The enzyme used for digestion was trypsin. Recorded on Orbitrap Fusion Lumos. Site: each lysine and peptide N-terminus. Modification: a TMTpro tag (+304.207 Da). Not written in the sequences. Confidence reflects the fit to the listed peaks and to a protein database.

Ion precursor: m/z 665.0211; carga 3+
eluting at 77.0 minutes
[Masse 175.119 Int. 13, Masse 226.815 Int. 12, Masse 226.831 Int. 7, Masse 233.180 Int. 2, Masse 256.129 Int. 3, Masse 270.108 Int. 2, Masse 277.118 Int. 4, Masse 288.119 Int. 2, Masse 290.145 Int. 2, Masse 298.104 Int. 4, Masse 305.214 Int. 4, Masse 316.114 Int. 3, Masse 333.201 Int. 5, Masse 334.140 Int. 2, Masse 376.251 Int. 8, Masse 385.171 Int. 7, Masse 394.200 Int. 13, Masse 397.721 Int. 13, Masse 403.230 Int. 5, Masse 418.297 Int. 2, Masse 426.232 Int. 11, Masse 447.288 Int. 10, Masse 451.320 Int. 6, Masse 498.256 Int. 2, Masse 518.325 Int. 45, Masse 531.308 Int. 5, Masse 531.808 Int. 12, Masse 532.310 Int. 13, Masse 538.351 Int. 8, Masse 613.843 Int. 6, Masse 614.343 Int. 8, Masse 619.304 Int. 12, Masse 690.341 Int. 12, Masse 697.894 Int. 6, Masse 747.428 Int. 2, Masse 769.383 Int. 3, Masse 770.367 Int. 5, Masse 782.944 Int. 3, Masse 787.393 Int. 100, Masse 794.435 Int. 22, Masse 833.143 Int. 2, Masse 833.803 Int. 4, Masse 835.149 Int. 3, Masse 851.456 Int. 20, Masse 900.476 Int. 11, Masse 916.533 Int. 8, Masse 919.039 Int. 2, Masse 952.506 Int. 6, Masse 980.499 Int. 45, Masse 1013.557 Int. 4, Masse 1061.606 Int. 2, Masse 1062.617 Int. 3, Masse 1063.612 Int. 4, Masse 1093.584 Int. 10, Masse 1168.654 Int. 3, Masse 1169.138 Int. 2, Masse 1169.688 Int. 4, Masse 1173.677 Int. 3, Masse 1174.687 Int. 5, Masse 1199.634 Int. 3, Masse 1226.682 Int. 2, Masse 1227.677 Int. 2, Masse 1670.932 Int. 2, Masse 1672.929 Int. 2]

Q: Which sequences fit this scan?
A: AAAFEGELIPASQ[+0.9840]IDR
Reliability: secure, 98%

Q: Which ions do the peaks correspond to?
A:
- y1, 175.12
- PAS internal, 256.13
- ASQ[+0.9840]-18 internal, 270.11
- FE internal, 277.12
- ASQ[+0.9840] internal, 288.12
- y2, 290.15
- EGE-18 internal, 298.10
- whole tag, 305.21
- EGE internal, 316.11
- FEG internal, 334.14
- b1, 376.25
- PASQ[+0.9840] internal, 385.17
- y7^2, 394.20
- y3, 403.23
- b2, 447.29
- PASQ[+0.9840]I internal, 498.26
- b3, 518.33
- y5, 619.30
- y6, 690.34
- y7-18, 769.38
- y7-17, 770.37
- y7, 787.39
- b5, 794.44
- b6, 851.46
- y8, 900.48
- a7, 952.51
- b7, 980.50
- y9, 1013.56
- b8, 1093.58
- y11, 1199.63

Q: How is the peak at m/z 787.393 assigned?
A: m/z 787.393: y7, the last 7 residues (PASQIDR), charge 1+.

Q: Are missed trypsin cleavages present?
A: Missed sites: 0.